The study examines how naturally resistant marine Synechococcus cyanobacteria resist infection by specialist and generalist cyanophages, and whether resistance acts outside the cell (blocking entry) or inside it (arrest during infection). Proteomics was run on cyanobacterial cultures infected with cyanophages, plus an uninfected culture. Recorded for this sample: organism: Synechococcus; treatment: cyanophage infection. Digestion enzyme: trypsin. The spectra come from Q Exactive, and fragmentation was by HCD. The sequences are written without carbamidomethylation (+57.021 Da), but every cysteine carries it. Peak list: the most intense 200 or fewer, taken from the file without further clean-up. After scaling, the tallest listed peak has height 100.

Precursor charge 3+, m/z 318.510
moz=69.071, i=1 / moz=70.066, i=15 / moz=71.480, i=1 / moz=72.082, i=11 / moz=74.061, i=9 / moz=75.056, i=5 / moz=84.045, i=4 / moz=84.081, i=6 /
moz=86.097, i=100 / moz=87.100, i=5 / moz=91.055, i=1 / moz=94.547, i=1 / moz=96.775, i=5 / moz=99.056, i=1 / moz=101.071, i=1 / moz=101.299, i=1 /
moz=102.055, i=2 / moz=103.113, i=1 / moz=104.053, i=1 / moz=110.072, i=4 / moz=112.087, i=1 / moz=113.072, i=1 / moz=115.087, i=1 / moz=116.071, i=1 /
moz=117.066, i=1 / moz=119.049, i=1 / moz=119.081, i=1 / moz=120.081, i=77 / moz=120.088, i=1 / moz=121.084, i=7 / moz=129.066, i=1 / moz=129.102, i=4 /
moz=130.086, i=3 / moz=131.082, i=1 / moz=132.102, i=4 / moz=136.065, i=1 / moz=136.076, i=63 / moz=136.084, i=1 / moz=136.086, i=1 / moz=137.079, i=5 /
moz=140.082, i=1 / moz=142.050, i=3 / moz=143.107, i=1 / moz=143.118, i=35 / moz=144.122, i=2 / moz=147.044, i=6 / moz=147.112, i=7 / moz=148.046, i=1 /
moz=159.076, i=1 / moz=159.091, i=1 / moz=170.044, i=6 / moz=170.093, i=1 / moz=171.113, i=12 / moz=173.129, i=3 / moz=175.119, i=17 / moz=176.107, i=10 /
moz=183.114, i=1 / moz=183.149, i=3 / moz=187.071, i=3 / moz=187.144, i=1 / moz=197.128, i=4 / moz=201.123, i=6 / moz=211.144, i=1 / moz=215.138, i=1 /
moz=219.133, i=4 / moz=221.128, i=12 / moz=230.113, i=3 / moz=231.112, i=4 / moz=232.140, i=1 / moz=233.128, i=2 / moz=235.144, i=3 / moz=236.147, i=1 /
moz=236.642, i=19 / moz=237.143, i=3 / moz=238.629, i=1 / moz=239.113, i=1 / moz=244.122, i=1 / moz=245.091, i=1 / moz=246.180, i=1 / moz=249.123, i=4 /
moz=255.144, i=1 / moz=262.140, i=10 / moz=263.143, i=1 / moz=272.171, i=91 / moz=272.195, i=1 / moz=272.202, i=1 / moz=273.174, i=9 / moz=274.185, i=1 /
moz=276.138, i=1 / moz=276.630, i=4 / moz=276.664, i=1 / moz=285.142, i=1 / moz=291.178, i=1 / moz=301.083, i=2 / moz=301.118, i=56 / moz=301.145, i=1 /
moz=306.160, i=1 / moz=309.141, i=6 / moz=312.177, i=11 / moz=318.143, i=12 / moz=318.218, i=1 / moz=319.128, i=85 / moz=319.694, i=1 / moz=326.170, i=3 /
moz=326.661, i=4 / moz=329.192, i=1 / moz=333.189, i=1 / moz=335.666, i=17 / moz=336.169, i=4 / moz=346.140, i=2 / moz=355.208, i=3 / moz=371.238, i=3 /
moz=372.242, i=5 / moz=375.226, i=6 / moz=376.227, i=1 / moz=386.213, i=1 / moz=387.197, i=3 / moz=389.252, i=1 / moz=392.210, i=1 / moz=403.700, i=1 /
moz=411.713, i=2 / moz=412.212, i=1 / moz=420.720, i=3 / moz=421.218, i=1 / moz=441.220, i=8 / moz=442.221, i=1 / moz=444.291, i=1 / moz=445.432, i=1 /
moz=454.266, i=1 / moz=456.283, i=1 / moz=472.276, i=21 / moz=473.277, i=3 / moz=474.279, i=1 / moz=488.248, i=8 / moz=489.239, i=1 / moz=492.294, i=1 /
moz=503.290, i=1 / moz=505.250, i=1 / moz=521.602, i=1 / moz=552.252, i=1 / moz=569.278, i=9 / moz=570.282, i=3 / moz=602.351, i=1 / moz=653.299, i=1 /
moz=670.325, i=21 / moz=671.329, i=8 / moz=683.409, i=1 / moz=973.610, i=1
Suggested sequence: LGITQEHR 0.99
Mods: none | Formula: C40H68N14O13 | Theoretical neutral mass: 952.5090 Da | Explained intensity: 30% | Bonds covered: 7 of 7 | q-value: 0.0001 | Precursor neutral mass: 952.508 Da | Order not fixed by the main ion series: none
Ion assignments: immonium L/I 86.097, a2 143.118, y5 670.325, y5++ 335.666, y1 175.119, b2 171.113, y2 312.177, immonium T 74.061, y4 569.278, y3 441.220, y5 13C 671.329, immonium L/I 13C 87.100, immonium E-H2O 84.045, immonium H 110.072, y5-H2O++ 326.661, y4-NH3++ 276.630, y5++ 13C 336.169, y4 13C 570.282, y7++ 420.720, y7-H2O++ 411.713, a2 13C 144.122, immonium E 102.055, immonium Q 101.071, immonium R-NH3 112.087, y5-NH3 653.299, y4++ 285.142, y7++ 13C 421.218, y4-H2O++ 276.138, y4-NH3 552.252, y3 13C 442.221, y7-H2O++ 13C 412.212, y6++ 392.210